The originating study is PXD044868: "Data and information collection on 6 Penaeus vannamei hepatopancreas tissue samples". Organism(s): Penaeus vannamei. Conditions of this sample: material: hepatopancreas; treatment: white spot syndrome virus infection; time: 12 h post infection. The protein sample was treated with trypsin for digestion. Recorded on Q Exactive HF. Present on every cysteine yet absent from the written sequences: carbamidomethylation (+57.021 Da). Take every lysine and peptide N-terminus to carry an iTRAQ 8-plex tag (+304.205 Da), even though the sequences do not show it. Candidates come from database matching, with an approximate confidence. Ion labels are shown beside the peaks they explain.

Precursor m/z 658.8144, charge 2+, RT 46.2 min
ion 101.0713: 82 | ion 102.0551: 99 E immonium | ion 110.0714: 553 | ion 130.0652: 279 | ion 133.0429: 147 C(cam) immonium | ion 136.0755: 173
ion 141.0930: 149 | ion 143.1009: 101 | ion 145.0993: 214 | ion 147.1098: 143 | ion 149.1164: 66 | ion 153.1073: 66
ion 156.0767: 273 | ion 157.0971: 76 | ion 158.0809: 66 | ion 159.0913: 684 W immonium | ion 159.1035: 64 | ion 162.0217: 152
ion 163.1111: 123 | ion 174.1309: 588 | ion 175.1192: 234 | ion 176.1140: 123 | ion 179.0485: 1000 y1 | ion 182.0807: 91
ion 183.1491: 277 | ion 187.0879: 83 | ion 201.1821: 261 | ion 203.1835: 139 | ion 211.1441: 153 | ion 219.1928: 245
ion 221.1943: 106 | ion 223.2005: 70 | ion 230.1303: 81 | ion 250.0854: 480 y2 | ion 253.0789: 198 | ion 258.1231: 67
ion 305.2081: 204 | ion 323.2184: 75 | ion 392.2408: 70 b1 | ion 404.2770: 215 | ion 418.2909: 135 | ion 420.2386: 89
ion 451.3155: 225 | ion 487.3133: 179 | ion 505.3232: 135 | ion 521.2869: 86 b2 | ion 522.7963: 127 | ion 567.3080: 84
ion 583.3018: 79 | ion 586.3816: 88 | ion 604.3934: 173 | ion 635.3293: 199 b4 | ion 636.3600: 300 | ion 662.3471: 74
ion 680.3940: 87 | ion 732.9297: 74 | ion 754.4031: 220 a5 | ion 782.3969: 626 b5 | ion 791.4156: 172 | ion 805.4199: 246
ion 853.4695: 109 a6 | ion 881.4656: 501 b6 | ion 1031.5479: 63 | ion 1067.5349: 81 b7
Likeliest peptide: SEGGFVWAC
P(correct): 99%
Molecular formula: C52[13C]7H85N14[15N]O17S
Theoretical neutral mass: 1315.6174 Da
Share of listed intensity explained: 35%
Bond coverage: 7 of 8
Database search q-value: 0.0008
From protein: isocitrate dehydrogenase (NADP(+)) (C7M84_010014, A0A3R7M382)
Location: 170-178
Taxon: Penaeus vannamei
Precursor neutral mass: 1315.614 Da
Peptide ends: one end was not made by the enzyme
Order not fixed by the main ion series: none